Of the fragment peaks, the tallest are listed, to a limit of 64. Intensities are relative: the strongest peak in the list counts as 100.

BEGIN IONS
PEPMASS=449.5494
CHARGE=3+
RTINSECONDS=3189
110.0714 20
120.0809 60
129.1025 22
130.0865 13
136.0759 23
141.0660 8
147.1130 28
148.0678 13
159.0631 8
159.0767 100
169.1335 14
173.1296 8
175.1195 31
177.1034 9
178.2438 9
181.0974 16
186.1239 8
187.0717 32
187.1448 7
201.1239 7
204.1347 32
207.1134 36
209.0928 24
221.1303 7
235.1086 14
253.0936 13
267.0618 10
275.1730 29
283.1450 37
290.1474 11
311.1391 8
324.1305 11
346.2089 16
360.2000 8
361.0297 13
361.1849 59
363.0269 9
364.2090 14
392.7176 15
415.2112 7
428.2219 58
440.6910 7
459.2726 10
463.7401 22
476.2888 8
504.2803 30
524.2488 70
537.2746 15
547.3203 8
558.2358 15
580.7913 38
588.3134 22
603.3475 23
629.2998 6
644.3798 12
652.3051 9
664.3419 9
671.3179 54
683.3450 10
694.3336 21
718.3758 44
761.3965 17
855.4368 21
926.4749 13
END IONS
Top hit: DASFAHDVGTAAGK - 99%
PTMs: none
Chemical formula: C57H87N17O21
Theoretical neutral mass: 1345.6262 Da
Share of listed intensity explained: 52%
Backbone bonds with an ion: 11 of 13
Taxon: Caenorhabditis elegans
Measured neutral mass: 1345.626 Da
Stretches of unproven order: D1-A2, G9-T10
What each peak is:
m/z 110.0714: imm(H)
m/z 120.0809: imm(F)
m/z 129.1025: y1-H2O
m/z 130.0865: y1-NH3
m/z 147.1130: y1
m/z 159.0767: a2
m/z 186.1239: y2-H2O
m/z 187.0717: b2
m/z 204.1347: y2
m/z 207.1134: internal SF-CO
m/z 235.1086: internal SF
m/z 253.0936: internal HD
m/z 275.1730: y3
m/z 324.1305: internal AHD
m/z 346.2089: y4
m/z 428.2219: y9²⁺
m/z 463.7401: y10²⁺
m/z 504.2803: y6
m/z 537.2746: y11²⁺
m/z 580.7913: y12²⁺
m/z 603.3475: y7
m/z 718.3758: y8
m/z 855.4368: y9
m/z 926.4749: y10

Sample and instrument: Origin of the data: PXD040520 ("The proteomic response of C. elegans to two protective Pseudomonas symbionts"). In terms of species, the sample is from Caenorhabditis elegans. The sample: material: whole body; genotype: wild type; treatment: Escherichia coli OP50 (control); time: 12 h post L4 (young adult); medium: peptone-free medium plates. The protein sample was treated with trypsin for digestion. Data were collected with HCD fragmentation on Orbitrap Fusion Lumos.